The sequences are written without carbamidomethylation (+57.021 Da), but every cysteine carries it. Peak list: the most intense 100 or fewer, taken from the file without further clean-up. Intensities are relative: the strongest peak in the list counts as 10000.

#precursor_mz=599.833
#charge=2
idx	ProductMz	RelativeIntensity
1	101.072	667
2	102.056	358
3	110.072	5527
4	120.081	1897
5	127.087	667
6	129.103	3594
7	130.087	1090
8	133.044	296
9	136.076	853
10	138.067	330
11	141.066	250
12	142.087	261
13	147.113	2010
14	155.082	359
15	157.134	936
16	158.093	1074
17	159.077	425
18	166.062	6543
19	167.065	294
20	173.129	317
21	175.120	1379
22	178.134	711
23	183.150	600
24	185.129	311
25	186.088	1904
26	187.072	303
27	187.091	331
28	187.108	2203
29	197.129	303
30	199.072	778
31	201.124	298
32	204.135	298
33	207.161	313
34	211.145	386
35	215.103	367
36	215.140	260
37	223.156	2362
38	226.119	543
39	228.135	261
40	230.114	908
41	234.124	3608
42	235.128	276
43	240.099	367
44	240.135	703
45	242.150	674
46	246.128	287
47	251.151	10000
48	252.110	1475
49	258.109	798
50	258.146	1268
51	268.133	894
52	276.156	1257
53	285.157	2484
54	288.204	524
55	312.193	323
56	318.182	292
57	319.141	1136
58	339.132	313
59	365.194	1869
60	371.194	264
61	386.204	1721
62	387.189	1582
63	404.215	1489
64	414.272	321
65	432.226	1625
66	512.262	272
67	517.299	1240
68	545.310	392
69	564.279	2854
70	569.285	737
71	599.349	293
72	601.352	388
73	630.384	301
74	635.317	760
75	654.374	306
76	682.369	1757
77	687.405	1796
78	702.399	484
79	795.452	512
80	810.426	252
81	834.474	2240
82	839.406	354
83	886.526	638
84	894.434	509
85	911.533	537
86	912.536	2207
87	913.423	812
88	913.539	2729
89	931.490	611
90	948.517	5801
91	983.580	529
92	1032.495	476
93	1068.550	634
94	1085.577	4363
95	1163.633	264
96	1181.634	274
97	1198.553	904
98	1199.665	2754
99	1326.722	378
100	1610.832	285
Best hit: no peptide assigned

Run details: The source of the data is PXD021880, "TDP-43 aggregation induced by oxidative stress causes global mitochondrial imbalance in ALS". Sample: Mus musculus. The proteins were cleaved with trypsin. Instrument: Q Exactive HF. Charge deconvolution was applied to those fragments whose charge was readable.